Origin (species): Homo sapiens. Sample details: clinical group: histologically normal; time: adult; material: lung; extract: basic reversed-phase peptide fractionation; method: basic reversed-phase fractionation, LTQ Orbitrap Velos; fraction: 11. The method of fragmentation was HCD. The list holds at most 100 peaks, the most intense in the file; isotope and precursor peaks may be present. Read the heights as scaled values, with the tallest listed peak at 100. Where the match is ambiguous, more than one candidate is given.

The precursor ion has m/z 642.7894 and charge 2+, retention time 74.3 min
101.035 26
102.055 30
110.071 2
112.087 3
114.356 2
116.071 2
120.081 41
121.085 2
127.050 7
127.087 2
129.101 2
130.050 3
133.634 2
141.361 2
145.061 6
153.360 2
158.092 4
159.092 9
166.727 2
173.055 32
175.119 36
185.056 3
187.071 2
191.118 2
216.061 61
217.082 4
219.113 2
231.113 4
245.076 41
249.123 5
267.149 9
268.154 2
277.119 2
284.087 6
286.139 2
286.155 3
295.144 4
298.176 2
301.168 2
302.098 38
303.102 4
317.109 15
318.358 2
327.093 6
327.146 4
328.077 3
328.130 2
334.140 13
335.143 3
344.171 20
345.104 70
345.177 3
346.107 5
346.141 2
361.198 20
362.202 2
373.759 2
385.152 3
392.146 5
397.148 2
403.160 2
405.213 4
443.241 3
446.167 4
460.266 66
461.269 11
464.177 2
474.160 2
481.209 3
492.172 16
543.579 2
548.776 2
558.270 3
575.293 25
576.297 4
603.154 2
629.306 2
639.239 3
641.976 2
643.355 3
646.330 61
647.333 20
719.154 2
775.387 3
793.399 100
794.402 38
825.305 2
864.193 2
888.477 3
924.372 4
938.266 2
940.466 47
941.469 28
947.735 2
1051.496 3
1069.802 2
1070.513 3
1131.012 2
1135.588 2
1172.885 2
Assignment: (+43.01)-GDEFFADVWR (prob. 99%)
Chemical formula: C59H77N15O18; Monoisotopic mass: 1283.5571 Da; Error: +5.6 ppm; Matched intensity: 83%; Bonds covered: 9 of 9; Source protein: Epithelial membrane protein 2 (EMP2, P54851); Position in protein: 31-40; Protein's organism: Homo sapiens; Observed mass: 1283.564 Da; Residues whose order the peaks leave open: none
Peak annotations:
793.399	y6
345.104	b3
460.266	y3
646.330	y5
216.061	b2
940.466	y7
120.081	imm. F
245.076	internal DE
794.402	y6 isotope
175.119	y1
102.055	imm. E
941.469	y7 isotope
101.035	b1
575.293	y4
361.198	y2
344.171	y2-17
647.333	y5 isotope
492.172	b4
317.109	a3
334.140	internal FAD
461.269	y3 isotope
159.092	imm. W
267.149	internal FF-28
327.093	b3-18
346.107	b3 isotope
249.123	internal EF-28
392.146	internal DEF
158.092	y1-17
576.297	y4 isotope
924.372	b8
295.144	internal FF
217.082	internal DE-28
443.241	y3-17
286.155	internal VW
1051.496	y8-18
639.239	b5
112.087	imm. R-17
775.387	y6-18
558.270	y4-17
345.177	y2-17 isotope
481.209	internal FFAD
335.143	internal FAD isotope
464.177	a4
187.071	internal AD
286.139	internal ADV
362.202	y2 isotope
825.305	b7
277.119	internal EF
268.154	internal FF-28 isotope
121.085	imm. F isotope
219.113	internal FA
629.306	y5-17
191.118	internal FA-28
474.160	b4-18